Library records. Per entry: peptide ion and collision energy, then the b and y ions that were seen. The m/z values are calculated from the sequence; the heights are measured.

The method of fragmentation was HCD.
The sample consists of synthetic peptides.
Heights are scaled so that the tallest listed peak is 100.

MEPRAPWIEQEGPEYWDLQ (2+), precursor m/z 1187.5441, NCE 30
147.0764	100	y(1)
260.1605	99	y(2)
261.0904	22	b(2)
375.1874	18	y(3)
514.2442	48	b(4)
555.7737	3	b(9)(2+)
561.2667	46	y(4)
585.2814	75	b(5)
619.8030	3	b(10)(2+)
682.3341	10	b(6)
684.3243	4	b(11)(2+)
712.8350	8	b(12)(2+)
724.3301	16	y(5)
761.3614	4	b(13)(2+)
825.8827	26	b(14)(2+)
868.4134	51	b(7)
907.4143	12	b(15)(2+)
950.4254	24	y(7)
981.4975	94	b(8)
1000.4540	16	b(16)(2+)
1007.4469	27	y(8)
1057.5026	21	y(17)(2+)
1110.5400	79	b(9)
1114.5095	17	b(18)(2+)
1136.4895	6	y(9)
1238.5986	52	b(10)
1264.5481	5	y(10)
1367.6412	95	b(11)
1393.5907	3	y(11)
1424.6627	57	b(12)
1650.7581	36	b(14)
1813.8214	18	b(15)
1999.9008	4	b(16)

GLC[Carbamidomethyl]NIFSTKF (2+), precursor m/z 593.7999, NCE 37
166.0863	79	y(1)
171.1128	49	b(2)
294.1812	100	y(2)
331.1435	35	b(3)
395.2289	37	y(3)
445.1864	15	b(4)
482.2609	87	y(4)
558.2704	17	b(5)
629.3293	90	y(5)
742.4134	26	y(6)
856.4564	27	y(7)
1016.4870	37	y(8)

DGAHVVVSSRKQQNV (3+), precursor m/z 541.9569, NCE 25
118.0863	6	y(1)
173.0557	14	b(2)
232.1292	13	y(2)
244.0928	22	b(3)
381.1517	41	b(4)
383.1981	4	b(8)(2+)
473.7569	8	y(8)(2+)
480.2201	31	b(5)
504.7647	9	b(10)(2+)
523.2911	13	y(9)(2+)
568.8122	11	b(11)(2+)
572.8253	81	y(10)(2+)
579.2885	15	b(6)
622.3595	100	y(11)(2+)
632.8415	12	b(12)(2+)
690.8890	47	y(12)(2+)
696.8707	26	b(13)(2+)
726.4075	10	y(13)(2+)
753.8922	10	b(14)(2+)

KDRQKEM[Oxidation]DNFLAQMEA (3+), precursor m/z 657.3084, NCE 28
219.0975	5	y(2)
244.1292	4	b(2)
350.1380	7	y(3)
581.2695	4	b(9)(2+)
654.8037	16	b(10)(2+)
711.3457	34	b(11)(2+)
746.8643	43	b(12)(2+)
810.8936	100	b(13)(2+)
876.4138	38	b(14)(2+)
940.9351	5	b(15)(2+)